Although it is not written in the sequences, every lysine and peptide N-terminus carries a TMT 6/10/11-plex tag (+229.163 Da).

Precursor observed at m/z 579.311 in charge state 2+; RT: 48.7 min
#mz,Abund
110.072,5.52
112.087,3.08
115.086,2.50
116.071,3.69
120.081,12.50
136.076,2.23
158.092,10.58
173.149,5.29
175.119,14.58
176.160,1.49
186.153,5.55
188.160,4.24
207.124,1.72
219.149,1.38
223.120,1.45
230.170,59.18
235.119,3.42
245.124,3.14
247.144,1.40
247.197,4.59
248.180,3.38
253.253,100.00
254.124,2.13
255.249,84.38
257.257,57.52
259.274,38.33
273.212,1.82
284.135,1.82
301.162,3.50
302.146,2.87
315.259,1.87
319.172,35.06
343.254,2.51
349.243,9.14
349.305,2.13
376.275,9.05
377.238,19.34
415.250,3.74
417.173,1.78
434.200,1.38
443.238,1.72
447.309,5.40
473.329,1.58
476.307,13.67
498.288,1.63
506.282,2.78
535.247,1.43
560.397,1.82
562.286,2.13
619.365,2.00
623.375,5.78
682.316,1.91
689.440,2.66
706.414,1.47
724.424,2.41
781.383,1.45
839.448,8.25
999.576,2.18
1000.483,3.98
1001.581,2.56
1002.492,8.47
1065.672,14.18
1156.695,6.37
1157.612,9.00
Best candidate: FVFTDGSR
P(correct): 99%
PTMs: only the fixed ones; Elemental formula: C50[13C]4H81N12[15N]O15; Calculated monoisotopic mass: 1156.6080 Da; Matched intensity: 35%; Cleavages seen: 6 of 7; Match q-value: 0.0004; Measured neutral mass: 1156.607 Da
Assigned peaks:
112.09 R-17 immonium
120.08 F immonium
158.09 y(1)-17
175.12 y(1)
230.17 cleaved tag
245.12 y(2)-17
301.16 y(3)-18
302.15 y(3)-17
319.17 y(3)
349.24 a(1)
377.24 b(1)
417.17 y(4)-17
434.20 y(4)
476.31 b(2)
535.25 y(5)
623.38 b(3)
682.32 y(6)
706.41 b(4)-18
724.42 b(4)
781.38 y(7)
839.45 b(5)
1157.61 p

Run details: Source organism: Lathyrus oleraceus subsp. oleraceus. Peptides were produced with trypsin as the protease. Spectra from Q Exactive.